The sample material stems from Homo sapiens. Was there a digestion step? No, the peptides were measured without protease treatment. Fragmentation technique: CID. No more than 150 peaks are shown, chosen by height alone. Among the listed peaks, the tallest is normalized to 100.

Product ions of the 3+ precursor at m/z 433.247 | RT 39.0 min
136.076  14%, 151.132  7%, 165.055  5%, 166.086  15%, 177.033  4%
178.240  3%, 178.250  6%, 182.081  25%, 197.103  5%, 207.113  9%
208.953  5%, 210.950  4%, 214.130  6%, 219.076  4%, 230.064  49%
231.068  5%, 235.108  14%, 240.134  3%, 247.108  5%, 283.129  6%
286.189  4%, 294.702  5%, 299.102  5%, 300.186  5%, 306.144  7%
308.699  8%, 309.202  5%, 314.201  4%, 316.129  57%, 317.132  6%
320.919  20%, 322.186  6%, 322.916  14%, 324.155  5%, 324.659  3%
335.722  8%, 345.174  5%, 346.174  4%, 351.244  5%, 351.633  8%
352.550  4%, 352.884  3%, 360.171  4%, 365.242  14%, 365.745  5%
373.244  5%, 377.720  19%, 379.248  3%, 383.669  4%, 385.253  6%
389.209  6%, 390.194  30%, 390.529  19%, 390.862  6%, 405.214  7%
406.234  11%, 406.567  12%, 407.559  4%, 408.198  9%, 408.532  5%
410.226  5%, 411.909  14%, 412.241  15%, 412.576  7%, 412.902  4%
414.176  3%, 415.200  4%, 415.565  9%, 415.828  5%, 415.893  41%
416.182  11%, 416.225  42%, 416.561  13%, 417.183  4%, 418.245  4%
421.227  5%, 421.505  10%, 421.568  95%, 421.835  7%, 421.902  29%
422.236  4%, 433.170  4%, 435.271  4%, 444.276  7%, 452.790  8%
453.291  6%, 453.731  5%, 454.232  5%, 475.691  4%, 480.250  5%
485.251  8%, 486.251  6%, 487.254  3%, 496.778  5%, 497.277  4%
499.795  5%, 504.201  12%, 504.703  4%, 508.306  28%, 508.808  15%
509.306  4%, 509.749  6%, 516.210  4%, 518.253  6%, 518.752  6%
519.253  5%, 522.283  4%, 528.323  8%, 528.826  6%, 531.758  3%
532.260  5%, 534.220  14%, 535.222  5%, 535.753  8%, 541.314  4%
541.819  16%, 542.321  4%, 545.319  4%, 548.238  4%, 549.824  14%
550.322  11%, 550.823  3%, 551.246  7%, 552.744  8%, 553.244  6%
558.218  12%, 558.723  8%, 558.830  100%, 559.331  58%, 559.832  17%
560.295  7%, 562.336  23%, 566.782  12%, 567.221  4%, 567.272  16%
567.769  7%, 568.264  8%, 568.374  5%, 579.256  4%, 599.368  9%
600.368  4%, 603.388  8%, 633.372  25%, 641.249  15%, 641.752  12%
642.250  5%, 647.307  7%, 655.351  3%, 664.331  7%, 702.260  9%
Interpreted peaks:
182.081 y1 +Y
283.129 y2 +T
308.699 b5(2+)
365.242 b6(2+) +I
444.276 b8(2+) +TG
508.306 b9(2+) +Q
558.830 b10(2+) +T
551.246 y5-H2O
664.331 y6-H2O
599.368 b5-NH3
300.186 b5-NH3(2+)
435.271 b8-H2O(2+)
499.795 b9-NH3(2+)
549.824 b10-H2O(2+)
136.076 imm(Y)
309.202 b5(2+) M+1
365.745 b6(2+) M+1
508.808 b9(2+) M+1
509.306 b9(2+) M+2
550.322 b10-H2O(2+) M+1
550.823 b10-H2O(2+) M+2
559.331 b10(2+) M+1
559.832 b10(2+) M+2
600.368 b5-NH3 M+1
Candidate: KRAFIITGQTY, very strong, 99%
Cleavages seen: 5 of 10
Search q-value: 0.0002
Protein match: Adenylosuccinate lyase (ADSL, P30566)
Observed mass: 1296.719 Da
Order not fixed by the main ion series: K1-I5, T7-G8